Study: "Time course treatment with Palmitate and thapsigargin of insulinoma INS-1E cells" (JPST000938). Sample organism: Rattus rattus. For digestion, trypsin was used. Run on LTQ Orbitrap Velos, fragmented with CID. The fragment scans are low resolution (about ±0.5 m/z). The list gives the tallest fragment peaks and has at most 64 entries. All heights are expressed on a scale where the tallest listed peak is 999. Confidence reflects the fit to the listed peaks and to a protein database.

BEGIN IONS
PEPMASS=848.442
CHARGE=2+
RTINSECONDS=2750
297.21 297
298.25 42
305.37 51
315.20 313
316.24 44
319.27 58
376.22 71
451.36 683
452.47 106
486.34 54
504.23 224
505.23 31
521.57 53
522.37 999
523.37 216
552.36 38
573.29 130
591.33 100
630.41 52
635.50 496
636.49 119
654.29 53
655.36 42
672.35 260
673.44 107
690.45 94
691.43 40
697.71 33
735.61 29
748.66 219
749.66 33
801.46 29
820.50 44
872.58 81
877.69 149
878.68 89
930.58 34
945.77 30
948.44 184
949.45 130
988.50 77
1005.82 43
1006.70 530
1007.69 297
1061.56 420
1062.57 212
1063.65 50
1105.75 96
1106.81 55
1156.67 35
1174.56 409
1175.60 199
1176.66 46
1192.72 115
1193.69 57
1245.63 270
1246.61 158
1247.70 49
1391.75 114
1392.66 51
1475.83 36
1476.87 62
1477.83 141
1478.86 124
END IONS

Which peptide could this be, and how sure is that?
  [Acetyl]-M[Oxidation]EGQSVEELLAK[iTRAQ8plex] (prob. 99%)

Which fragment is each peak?
- y1, 451.36
- y2, 522.37
- y3, 635.50
- y4, 748.66
- y5, 877.69
- y6, 1006.70
- y7, 1105.75
- y8, 1192.72
- b2, 319.27
- b3, 376.22
- b4, 504.23
- b5, 591.33
- b6, 690.45
- b8, 948.44
- b9, 1061.56
- b10, 1174.56
- b11, 1245.63
- b4-H2O, 486.34
- b5-H2O, 573.29
- b6-H2O, 672.35
- b7-H2O, 801.46
- b10-H2O, 1156.67
- y1 M+1, 452.47
- b4 M+1, 505.23
- y2 M+1, 523.37
- y3 M+1, 636.49
- b6-H2O M+1, 673.44
- b6 M+1, 691.43
- y4 M+1, 749.66
- y5 M+1, 878.68
- b8 M+1, 949.45
- y6 M+1, 1007.69
- b9 M+1, 1062.57
- y7 M+1, 1106.81
- b10 M+1, 1175.60
- y8 M+1, 1193.69
- b11 M+1, 1246.61

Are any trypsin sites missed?
No missed cleavages.

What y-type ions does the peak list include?
y1, y2, y3, y4, y5, y6, y7 and y8.

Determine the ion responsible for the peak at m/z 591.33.
What appears at m/z 591.33 is b5, namely the first 5 residues (MEGQS), charge 1+.